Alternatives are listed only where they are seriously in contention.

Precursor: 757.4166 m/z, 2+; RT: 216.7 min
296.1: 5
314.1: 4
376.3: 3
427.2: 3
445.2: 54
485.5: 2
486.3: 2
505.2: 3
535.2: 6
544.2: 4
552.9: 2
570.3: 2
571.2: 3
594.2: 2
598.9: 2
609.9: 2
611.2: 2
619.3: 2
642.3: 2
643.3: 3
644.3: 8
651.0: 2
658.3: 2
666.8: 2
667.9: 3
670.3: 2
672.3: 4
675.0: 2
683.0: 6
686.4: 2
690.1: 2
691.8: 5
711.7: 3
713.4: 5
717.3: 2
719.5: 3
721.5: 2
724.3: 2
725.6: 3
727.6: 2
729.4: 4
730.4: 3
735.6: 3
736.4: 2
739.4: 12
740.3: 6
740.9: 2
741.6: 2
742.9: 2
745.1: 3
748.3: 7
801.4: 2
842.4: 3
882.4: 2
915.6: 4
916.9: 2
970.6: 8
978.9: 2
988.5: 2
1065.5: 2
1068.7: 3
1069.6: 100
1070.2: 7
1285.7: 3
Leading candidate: [TMT6plex]-AALDLEQVPSEL
Reliability: strong, 85%
Other contenders: anything else, very weak, 15%
Mass error: -3.4 ppm
Intensity explained: 52%
Cleavages seen: 4 of 11
Protein match: Leucine-rich PPR motif-containing protein, mitochondrial (Lrpprc, Q5SGE0)
Organism: Rattus norvegicus
Neutral mass: 1512.819 Da
Identified fragments:
* 427.2 = y4-H2O
* 445.2 = y4
* 544.2 = y5
* 672.3 = y6
* 713.4 = b5
* 801.4 = y7
* 842.4 = b6
* 970.6 = b7
* 1069.6 = b8

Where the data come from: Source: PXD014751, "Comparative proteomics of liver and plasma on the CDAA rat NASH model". The sample was prepared from Rattus norvegicus. Rats were fed a choline-deficient L-amino acid-defined (CDAA) diet with cholesterol to induce NASH or a choline-supplemented (CSAA) control diet, and liver and plasma were profiled by TMT proteomics at 12 weeks to find fibrosis-predictive plasma biomarkers. Healthy and diseased animals were distributed equally across TMT plexes, and the results were integrated with liver RNA-Seq and histology. Sample details: strain: Han Wistar (RjHan:WI); time: 12 weeks on diet; diet: CDAA and CSAA animals mixed in one TMT plex. Proteins were subjected to digestion with trypsin. Acquired on Orbitrap Fusion Lumos with CID. Low-resolution MS/MS; allow 0.5 m/z on fragment masses.